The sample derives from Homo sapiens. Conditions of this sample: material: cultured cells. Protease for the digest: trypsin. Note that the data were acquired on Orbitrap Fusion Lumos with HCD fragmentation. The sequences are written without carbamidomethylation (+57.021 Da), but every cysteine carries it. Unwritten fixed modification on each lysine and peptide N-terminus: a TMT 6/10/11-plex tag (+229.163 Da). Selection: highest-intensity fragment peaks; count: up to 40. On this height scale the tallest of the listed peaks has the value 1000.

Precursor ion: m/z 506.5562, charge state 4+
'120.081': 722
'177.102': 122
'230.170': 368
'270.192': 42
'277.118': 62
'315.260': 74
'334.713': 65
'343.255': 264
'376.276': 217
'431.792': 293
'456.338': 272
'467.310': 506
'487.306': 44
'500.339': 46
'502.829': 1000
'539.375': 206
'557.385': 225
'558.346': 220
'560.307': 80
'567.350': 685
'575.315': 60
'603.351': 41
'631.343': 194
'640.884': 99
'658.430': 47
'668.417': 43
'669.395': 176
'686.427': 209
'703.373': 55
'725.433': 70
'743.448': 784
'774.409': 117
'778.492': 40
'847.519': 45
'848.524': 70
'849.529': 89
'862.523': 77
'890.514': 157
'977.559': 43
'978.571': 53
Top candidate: IITEGFEAAKEK [99%]
Formula: C84[13C]12H158N17[15N]3O26
Calculated mass: 2022.1970 Da
Precursor error: -0.6 ppm
Explained intensity: 86%
Bond coverage: 10 of 11
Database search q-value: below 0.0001
From protein: T-complex protein 1 subunit zeta (CCT6A, P40227)
Location: 118-129
Neutral mass: 2022.196 Da
Order not shown by the fragments: K10-E11
Assigned peaks:
- immonium F, 120.081
- intact tag, 230.170
- FE internal, 277.118
- a1, 315.260
- b1, 343.255
- y1, 376.276
- y3++, 431.792
- b2, 456.338
- y4++, 467.310
- y2-H2O, 487.306
- AAK internal, 500.339
- y5++, 502.829
- b3-H2O, 539.375
- b3, 557.385
- y6-H2O++, 558.346
- y6++, 567.350
- y7++, 640.884
- a4, 658.430
- b4-H2O, 668.417
- y8++, 669.395
- b4, 686.427
- b5-H2O, 725.433
- b5, 743.448
- a6, 862.523
- b6, 890.514